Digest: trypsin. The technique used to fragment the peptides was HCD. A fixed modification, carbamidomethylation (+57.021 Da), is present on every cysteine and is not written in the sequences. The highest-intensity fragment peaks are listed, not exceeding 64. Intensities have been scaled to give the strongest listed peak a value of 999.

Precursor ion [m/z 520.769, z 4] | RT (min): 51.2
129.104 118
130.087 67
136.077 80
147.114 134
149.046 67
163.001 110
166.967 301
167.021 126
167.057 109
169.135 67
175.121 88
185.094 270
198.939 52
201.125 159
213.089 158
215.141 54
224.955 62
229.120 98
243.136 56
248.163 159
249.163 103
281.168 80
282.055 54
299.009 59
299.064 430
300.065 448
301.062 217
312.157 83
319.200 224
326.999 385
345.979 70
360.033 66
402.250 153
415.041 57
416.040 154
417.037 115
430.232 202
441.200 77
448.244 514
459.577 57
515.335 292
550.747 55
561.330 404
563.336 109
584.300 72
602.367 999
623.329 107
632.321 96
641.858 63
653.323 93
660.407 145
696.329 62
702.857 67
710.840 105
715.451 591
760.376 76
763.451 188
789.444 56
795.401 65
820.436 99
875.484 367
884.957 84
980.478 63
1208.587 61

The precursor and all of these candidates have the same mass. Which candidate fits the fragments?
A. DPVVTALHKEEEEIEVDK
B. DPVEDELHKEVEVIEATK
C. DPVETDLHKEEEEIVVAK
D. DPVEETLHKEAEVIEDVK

Select B (DPVEDELHKEVEVIEATK).

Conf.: 99%
Ion assignments:
147.11	y1 +K
248.16	y2 +T
319.20	y3 +A
448.24	y4 +E
561.33	y5 +I
281.17	y5++
660.41	y6 +V
789.44	y7 +E
641.86	y11++
820.44	y14++ +DEL
884.96	y15++ +E
623.33	y16+++ +V
213.09	b2 +DP
312.16	b3 +V
441.20	b4 +E
710.84	b12++
760.38	b13++ +V
129.10	y1-H2O
130.09	y1-NH3
430.23	y4-H2O
185.09	a2